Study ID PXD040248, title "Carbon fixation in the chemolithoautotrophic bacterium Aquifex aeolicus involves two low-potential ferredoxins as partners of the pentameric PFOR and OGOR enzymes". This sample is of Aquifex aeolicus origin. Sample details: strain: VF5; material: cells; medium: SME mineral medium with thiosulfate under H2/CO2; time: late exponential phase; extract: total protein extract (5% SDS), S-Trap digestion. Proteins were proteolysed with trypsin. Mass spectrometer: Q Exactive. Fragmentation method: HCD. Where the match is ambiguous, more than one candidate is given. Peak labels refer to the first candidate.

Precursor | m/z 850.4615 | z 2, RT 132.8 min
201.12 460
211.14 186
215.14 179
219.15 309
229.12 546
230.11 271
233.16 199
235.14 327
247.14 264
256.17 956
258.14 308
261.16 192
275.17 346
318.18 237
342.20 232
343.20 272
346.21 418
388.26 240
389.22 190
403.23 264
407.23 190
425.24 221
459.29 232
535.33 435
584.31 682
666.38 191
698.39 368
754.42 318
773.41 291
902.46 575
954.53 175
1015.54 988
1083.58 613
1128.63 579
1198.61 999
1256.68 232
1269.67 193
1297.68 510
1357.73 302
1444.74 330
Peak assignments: b3 256.17, y2-NH3 258.14, y2 275.17, y3 388.26, internal-FIQ 389.22, b4 403.23, y4 535.33, y5 698.39, y9 1083.58, y10 1198.61, y11 1297.68, y12 1444.74
Top candidate: AAIFVDGTNLYFIQK
How sure: 0.90
Lower-ranked matches: none close
Modified residues: none | Chemical formula: C81H122N18O22 | Monoisotopic mass: 1698.8981 Da | Precursor mass error: +6.1 ppm | Backbone bonds with an ion: 8 of 14 | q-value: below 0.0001 | Taxon: Aquifex aeolicus | Measured neutral mass: 1698.908 Da
Probably mixed in: EVLTQILENAEIAQK, 2+, precursor 849.97. Ions: b2 229.12, b3 342.20, y3 346.21, y4 459.29, y7 773.41, y8 902.46, y9 1015.54, y10 1128.63, y11 1256.68, y12 1357.73